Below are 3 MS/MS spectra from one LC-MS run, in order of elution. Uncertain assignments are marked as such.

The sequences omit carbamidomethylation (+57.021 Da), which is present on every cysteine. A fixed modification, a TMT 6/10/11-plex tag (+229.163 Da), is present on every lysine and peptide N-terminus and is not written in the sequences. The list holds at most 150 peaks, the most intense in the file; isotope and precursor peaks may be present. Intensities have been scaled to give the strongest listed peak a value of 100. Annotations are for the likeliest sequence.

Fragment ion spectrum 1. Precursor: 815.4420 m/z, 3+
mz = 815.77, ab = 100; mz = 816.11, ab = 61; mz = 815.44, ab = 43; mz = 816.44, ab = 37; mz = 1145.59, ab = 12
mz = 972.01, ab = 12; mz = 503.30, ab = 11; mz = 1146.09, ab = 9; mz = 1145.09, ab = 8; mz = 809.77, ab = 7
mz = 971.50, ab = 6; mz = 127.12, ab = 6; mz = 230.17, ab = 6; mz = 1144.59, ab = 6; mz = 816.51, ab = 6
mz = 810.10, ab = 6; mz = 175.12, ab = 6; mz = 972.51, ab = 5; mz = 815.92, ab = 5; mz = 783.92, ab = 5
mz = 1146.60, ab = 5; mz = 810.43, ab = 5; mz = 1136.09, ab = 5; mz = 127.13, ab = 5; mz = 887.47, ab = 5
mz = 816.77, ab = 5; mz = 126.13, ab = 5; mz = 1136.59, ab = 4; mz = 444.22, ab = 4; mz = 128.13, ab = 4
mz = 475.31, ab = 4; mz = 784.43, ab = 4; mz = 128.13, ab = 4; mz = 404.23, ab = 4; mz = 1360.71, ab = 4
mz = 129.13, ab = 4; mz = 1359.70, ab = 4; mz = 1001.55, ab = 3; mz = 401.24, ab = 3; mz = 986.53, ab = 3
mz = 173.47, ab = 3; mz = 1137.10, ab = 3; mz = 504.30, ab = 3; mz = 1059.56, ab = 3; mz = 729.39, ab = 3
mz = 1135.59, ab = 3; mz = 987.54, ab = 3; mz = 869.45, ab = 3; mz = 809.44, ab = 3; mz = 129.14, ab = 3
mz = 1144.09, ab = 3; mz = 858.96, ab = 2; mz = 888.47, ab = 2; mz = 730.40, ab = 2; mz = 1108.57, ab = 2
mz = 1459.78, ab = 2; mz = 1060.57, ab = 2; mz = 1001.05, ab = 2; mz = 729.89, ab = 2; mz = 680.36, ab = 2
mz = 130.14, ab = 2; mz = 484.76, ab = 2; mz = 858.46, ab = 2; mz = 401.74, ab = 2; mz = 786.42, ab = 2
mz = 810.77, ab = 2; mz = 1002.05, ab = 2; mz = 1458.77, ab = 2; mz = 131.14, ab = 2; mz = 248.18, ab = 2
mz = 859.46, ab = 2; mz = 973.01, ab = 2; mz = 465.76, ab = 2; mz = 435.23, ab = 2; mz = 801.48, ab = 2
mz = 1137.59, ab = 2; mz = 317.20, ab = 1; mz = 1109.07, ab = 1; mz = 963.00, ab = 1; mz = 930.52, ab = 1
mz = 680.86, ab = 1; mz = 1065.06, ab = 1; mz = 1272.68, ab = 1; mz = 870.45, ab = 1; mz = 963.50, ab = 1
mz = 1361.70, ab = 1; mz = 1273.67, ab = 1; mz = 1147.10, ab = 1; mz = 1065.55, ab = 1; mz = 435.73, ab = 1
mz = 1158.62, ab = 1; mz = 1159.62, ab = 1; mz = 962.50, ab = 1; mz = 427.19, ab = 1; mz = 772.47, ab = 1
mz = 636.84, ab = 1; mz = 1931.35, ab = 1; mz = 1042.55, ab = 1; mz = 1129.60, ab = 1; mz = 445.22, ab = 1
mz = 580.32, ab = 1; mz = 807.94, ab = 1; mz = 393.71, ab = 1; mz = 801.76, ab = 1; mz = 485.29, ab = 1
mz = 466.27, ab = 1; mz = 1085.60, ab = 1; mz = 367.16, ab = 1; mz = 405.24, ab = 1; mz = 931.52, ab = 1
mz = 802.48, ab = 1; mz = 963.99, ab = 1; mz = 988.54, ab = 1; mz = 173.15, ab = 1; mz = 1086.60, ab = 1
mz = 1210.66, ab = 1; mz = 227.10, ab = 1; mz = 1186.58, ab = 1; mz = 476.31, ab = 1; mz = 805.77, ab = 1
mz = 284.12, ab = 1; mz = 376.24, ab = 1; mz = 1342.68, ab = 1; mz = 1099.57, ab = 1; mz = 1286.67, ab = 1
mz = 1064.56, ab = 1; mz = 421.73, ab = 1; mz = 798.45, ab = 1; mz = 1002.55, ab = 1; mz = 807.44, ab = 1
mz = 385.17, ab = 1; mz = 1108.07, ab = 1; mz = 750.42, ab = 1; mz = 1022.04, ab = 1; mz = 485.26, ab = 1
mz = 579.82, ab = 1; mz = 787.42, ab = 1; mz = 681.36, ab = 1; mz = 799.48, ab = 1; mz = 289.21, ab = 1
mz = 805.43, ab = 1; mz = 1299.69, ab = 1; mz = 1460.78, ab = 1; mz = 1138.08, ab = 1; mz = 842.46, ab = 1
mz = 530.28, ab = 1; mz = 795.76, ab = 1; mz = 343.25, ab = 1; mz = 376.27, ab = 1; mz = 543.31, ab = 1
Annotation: no ion series assigned
Potential peptides: no peptide assigned
Precursor neutral mass: 2443.304 Da

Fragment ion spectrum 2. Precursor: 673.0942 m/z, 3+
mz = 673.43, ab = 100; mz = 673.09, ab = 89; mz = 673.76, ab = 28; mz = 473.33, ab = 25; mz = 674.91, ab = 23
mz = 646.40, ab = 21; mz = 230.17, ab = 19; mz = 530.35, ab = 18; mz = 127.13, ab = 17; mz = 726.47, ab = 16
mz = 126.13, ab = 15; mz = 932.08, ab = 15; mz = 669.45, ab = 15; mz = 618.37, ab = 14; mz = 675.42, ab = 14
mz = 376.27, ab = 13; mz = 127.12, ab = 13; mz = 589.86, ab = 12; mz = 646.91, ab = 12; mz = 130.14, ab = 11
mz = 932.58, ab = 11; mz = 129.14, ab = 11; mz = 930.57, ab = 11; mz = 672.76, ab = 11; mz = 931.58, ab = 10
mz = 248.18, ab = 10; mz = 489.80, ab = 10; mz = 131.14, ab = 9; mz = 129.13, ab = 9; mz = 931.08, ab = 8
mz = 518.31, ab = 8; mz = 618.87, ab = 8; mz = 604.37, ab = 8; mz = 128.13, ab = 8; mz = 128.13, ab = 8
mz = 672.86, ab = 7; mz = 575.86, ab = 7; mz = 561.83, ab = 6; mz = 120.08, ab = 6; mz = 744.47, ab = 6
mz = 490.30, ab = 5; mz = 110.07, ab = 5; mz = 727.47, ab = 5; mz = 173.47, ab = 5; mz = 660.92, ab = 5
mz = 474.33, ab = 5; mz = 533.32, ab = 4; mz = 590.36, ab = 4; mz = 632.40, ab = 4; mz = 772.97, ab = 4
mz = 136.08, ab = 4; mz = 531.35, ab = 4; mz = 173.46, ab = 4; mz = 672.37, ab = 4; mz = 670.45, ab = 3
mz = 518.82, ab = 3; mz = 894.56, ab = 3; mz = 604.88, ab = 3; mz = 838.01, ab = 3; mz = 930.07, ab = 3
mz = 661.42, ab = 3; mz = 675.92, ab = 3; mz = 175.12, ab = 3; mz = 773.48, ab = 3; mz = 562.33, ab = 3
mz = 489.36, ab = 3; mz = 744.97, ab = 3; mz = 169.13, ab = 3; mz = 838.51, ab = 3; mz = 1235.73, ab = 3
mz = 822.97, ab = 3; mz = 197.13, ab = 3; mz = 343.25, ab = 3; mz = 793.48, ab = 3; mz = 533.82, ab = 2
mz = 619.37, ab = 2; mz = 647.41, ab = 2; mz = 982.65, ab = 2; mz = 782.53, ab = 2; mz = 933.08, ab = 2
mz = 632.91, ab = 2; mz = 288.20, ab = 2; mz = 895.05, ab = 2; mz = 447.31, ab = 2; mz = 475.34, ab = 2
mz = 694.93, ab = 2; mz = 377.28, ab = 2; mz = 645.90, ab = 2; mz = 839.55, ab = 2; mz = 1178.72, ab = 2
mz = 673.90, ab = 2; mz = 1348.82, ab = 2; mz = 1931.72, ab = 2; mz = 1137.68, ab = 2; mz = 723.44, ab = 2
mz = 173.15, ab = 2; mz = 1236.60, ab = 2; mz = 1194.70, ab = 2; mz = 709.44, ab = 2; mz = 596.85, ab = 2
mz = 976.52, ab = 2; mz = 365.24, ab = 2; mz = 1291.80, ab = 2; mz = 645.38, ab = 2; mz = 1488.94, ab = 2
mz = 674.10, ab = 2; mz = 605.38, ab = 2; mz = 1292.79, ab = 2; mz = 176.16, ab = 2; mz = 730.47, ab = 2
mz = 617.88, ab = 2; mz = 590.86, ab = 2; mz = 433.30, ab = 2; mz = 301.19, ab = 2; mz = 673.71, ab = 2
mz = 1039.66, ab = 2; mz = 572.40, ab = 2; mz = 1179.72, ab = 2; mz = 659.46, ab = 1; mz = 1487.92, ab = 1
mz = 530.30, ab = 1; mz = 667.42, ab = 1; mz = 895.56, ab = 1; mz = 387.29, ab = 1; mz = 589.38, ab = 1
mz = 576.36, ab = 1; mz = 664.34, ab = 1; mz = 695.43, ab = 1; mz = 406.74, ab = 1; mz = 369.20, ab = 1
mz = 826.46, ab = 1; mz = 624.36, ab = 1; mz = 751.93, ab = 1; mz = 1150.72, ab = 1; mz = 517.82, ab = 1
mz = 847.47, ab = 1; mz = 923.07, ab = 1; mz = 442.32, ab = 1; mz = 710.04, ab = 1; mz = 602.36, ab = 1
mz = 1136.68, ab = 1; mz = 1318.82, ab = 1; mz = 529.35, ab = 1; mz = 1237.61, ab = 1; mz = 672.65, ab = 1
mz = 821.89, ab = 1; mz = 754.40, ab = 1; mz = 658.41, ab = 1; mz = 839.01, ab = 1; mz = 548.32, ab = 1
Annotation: no ion series assigned
Potential peptides: none found
Precursor neutral mass: 2016.261 Da

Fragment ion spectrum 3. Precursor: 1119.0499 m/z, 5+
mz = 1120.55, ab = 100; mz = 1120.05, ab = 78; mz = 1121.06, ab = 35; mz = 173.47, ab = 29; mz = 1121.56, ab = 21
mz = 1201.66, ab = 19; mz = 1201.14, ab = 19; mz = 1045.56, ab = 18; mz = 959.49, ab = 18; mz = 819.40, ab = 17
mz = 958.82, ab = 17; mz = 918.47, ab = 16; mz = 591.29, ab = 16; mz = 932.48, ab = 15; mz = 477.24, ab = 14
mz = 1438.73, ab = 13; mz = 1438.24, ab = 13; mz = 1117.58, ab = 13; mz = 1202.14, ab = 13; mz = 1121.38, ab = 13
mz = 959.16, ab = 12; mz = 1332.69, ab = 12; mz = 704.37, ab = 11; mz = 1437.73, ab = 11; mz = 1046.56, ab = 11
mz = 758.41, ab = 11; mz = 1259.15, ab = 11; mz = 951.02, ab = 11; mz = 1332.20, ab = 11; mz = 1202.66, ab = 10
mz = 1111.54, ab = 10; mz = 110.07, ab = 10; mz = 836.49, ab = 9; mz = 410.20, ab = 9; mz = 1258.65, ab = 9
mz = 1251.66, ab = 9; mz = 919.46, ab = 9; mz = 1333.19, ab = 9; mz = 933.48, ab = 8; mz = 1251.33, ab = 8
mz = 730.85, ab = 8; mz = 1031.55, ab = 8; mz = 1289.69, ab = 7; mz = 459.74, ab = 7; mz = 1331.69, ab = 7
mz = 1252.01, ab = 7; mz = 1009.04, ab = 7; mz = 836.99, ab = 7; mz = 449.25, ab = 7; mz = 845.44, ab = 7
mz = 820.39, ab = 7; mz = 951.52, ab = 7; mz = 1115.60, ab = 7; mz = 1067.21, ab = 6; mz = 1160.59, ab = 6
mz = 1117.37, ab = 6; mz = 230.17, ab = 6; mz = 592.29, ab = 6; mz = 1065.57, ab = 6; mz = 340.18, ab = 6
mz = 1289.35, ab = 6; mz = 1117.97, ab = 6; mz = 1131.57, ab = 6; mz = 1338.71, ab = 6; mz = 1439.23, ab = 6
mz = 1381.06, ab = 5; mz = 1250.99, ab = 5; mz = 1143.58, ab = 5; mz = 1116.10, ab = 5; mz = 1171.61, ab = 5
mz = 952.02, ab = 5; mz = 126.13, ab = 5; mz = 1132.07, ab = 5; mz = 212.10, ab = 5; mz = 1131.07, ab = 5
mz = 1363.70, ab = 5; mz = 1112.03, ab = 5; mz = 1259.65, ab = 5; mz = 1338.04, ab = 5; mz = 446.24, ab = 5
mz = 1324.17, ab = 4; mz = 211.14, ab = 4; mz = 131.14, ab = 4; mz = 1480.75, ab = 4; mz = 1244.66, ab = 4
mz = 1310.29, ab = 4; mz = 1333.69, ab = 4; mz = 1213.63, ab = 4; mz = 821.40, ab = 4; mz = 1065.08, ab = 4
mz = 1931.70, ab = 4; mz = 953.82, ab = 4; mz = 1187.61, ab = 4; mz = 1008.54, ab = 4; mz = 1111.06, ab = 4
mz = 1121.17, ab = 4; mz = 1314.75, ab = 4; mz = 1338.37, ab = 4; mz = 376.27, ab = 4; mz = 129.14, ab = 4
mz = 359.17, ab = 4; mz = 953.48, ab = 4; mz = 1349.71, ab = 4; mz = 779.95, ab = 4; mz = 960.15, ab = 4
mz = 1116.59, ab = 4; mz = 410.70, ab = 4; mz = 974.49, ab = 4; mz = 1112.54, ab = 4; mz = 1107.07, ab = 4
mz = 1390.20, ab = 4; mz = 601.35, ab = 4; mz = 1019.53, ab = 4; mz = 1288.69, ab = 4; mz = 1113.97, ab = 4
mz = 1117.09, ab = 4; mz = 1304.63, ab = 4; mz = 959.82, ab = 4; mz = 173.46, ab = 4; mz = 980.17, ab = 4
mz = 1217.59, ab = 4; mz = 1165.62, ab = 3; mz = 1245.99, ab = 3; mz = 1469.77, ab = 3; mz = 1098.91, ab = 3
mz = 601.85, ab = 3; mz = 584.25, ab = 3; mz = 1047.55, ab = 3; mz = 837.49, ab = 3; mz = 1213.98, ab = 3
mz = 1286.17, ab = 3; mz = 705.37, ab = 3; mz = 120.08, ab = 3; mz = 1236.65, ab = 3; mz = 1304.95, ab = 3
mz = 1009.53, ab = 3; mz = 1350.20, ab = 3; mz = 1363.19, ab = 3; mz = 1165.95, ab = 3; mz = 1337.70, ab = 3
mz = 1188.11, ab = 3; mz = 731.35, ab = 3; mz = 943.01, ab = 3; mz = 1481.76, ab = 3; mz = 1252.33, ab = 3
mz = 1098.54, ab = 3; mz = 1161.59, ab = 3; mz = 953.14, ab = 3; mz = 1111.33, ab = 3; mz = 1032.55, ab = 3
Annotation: no ion series assigned
Potential peptides: no reliable match
Precursor neutral mass: 5590.213 Da

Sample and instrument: The sample originates from Thermochaetoides thermophila. Sample details: strain: CGMCC 3.17990; material: mycelium; medium: CCM medium; time: 3 days growth; temperature: 30, 50 and 55 °C mixed in one TMT set; fraction: 7. Digestion: trypsin. Instrument: Q Exactive Plus; fragmentation: HCD.